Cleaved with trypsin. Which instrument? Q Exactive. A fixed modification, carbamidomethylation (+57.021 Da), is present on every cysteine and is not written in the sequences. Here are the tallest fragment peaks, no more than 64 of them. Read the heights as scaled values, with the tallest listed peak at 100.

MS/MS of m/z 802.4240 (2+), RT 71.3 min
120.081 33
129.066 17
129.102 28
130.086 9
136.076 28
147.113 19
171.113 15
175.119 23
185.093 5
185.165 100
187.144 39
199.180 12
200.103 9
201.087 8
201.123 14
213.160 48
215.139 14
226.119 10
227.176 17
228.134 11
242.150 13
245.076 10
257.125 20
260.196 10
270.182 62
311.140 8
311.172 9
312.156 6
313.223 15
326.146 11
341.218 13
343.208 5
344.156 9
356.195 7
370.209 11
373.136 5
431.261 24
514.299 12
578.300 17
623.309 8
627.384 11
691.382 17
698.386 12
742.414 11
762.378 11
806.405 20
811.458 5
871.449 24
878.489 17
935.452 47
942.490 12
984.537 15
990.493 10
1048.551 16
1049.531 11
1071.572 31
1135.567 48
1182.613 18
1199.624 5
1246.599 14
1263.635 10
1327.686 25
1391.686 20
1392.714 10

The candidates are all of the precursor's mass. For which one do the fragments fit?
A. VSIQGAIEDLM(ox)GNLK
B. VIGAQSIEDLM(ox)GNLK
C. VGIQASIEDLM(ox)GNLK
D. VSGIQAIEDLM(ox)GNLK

Best fit: B
Tally of matched b and y ions: 8 for A, 13 for B, 10 for C and 8 for D.

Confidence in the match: confident, 99%
Marked peaks: 129.066: internal GA, 129.102: y1-H2O, 130.086: y1-NH3, 147.113: y1, 171.113: internal IG, 185.165: a2, 200.103: internal AQ, 201.123: internal SI, 213.160: b2, 228.134: internal NL, 242.150: internal IGA, 245.076: internal ED, 257.125: internal GAQ, 260.196: y2, 270.182: b3, 313.223: a4, 341.218: b4, 344.156: internal GAQS, 370.209: internal IGAQ, 431.261: y4, 514.299: y5-CH4SO, 578.300: y5, 623.309: y11-H2O^2, 627.384: y6-CH4SO, 691.382: y6, 742.414: y7-CH4SO, 806.405: y7, 871.449: y8-CH4SO, 935.452: y8, 984.537: y9-CH4SO, 1071.572: y10-CH4SO, 1135.567: y10, 1199.624: y11-CH4SO, 1246.599: y11-NH3, 1263.635: y11, 1327.686: y13-CH4SO, 1391.686: y13